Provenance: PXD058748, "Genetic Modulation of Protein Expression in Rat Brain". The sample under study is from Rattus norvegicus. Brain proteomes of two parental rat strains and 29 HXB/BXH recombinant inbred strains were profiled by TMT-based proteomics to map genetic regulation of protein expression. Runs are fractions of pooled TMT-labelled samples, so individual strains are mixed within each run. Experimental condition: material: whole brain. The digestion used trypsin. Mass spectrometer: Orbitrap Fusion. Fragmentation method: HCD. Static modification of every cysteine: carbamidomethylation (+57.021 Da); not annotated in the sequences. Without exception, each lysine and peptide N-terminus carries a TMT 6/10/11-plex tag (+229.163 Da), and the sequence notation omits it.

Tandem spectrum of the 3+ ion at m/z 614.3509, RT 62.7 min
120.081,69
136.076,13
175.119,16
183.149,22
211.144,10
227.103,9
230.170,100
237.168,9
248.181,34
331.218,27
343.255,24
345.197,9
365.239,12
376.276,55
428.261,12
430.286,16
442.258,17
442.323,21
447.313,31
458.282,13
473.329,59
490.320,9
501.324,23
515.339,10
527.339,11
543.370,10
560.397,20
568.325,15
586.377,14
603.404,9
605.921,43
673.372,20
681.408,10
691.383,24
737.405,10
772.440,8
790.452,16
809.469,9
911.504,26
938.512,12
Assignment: TVSSSVIEQLFFVR
Conf.: 99%
PTMs: only the fixed ones
Formula: C82[13C]4H138N19[15N]O24
Calculated monoisotopic mass: 1840.0297 Da
Precursor mass error: +0.6 ppm
Intensity explained: 39%
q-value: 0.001
Precursor neutral mass: 1840.031 Da
Order not shown by the fragments: F11-V13
Explained peaks:
120.081,69 [immonium F]
136.076,13 [unassigned]
175.119,16 [y1]
183.149,22 [unassigned]
211.144,10 [unassigned]
227.103,9 [unassigned]
230.170,100 [tag ion]
237.168,9 [unassigned]
248.181,34 [unassigned]
331.218,27 [b1]
343.255,24 [unassigned]
345.197,9 [unassigned]
365.239,12 [unassigned]
376.276,55 [unassigned]
428.261,12 [unassigned]
430.286,16 [b2]
442.258,17 [unassigned]
442.323,21 [unassigned]
447.313,31 [unassigned]
458.282,13 [unassigned]
473.329,59 [unassigned]
490.320,9 [unassigned]
501.324,23 [unassigned]
515.339,10 [unassigned]
527.339,11 [unassigned]
543.370,10 [unassigned]
560.397,20 [unassigned]
568.325,15 [y4]
586.377,14 [unassigned]
603.404,9 [unassigned]
605.921,43 [unassigned]
673.372,20 [b5-H2O]
681.408,10 [y5]
691.383,24 [b5]
737.405,10 [unassigned]
772.440,8 [b6-H2O]
790.452,16 [b6]
809.469,9 [y6]
911.504,26 [unassigned]
938.512,12 [y7]